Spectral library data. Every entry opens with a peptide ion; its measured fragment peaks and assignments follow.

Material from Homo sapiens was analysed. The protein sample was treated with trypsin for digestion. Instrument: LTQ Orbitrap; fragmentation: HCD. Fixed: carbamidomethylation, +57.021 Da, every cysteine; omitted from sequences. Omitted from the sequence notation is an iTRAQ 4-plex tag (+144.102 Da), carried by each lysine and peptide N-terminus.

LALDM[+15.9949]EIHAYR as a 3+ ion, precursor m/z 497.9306
101.088	18
103.054	20
110.071	56 = imm H
119.049	8
120.081	35
130.065	21
132.081	14
136.076	22 = imm Y
141.102	8
145.109	44 = cleaved tag
158.092	10 = y1-NH3
163.119	12
167.082	11
167.093	31
175.119	33 = y1
195.077	13
209.103	11
228.182	9
243.150	13
244.177	9
246.193	9
273.643	8 = y4 2+
291.215	100
338.183	12 = y2
348.237	43
371.738	12
404.300	8
409.220	40 = y3
413.748	9
414.283	9
416.262	21
427.751	8
428.270	9
447.308	8
462.282	13
463.271	8
465.258	19
467.288	11
471.304	37
476.598	8 = prec-CH4SO 3+
476.932	9 = prec-CH4SO 3+ isotope
477.295	68
480.209	8
485.294	51
531.290	20
546.278	50 = y4
556.332	34
557.343	32 = b4
570.373	26
576.834	9
612.308	11
626.373	8
641.412	15
644.372	11
657.417	9
659.363	13 = y5
669.416	13
675.423	16
675.914	9
685.409	15
721.366	10
755.454	14
769.423	8 = b6-CH4SO
826.491	9
Confidence: very strong, 99%